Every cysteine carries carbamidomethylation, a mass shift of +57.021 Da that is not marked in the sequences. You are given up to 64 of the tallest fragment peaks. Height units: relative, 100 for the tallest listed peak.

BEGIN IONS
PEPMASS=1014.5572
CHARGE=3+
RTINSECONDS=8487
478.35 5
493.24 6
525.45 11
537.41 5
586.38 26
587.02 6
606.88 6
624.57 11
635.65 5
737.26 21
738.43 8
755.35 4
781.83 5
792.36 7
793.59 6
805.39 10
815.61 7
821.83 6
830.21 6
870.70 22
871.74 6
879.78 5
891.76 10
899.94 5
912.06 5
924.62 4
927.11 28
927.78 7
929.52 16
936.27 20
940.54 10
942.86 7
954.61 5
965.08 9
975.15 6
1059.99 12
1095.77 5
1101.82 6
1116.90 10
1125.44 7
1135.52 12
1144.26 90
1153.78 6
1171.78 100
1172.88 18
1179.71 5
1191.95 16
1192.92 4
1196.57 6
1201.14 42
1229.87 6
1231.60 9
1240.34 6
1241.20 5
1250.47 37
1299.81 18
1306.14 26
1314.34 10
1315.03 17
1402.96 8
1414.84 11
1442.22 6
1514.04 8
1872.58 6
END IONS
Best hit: SLTIQVIPIQAHQVVDGAPPALETSLDTK, 0.99
Molecular formula: C135H225N35O44
Calculated mass: 3040.6445 Da
Mass error: +1.7 ppm
Share of listed intensity explained: 62%
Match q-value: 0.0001
Taxon: Bos taurus
Measured neutral mass: 3040.650 Da
Order taken from the database: S1-I4, I9-Q10, A11-V14, G17-A18, P19-L22, E23-T24, S25-K29
Peaks accounted for: 1171.78 (y11) | 586.38 (y11++) | 1299.81 (y13 +GA) | 1414.84 (y14 +D) | 1514.04 (y15 +V) | 975.15 (y19++) | 1095.77 (y21++ +IQ) | 1144.26 (y22++ +P) | 1201.14 (y23++ +I) | 1250.47 (y24++ +V) | 1314.34 (y25++ +Q) | 936.27 (b18++) | 1125.44 (b22++) | 1240.34 (b24++ +ET) | 1153.78 (y11-H2O) | 1191.95 (y23-H2O++) | 525.45 (b5-H2O) | 624.57 (b6-H2O) | 891.76 (b17-H2O++) | 927.11 (b18-H2O++) | 870.70 (y25-H2O+++ or y17++) | 1135.52 (y22-H2O++ or y22-NH3++) | 1172.88 (y11 isotope)

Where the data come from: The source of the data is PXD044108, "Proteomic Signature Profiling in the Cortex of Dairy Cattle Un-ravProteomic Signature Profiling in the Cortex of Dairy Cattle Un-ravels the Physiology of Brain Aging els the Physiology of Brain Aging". Derived from Bos taurus. Recorded for this sample: material: brain cortex; health: healthy; treatment: aged (16-24 years). Protease: trypsin. Measured on LTQ Orbitrap (CID). MS2 resolution: low (0.5 m/z tolerance).